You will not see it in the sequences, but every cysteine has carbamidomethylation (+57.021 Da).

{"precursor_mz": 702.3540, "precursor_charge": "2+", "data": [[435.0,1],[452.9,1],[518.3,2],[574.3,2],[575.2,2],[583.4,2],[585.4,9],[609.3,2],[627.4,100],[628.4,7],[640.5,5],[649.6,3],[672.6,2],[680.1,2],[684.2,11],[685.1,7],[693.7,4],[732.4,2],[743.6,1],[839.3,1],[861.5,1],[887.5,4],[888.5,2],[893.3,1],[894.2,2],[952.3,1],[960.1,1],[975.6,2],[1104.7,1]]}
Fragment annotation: 518.3 = y5
Candidate sequences:
#1 (ac)-KEENETISNVAK, 35%
Observed mass: 1402.693 Da

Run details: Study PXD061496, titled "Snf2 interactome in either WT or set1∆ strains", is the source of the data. The sample was taken from Saccharomyces cerevisiae. Experimental condition: material: Snf2-GFP affinity purification; extract: GFP nanobody pull-down, in-gel trypsin digest. The proteins were cleaved with trypsin. Data were collected on Orbitrap Fusion. Fragment masses are of low resolution, good to about 0.5 m/z.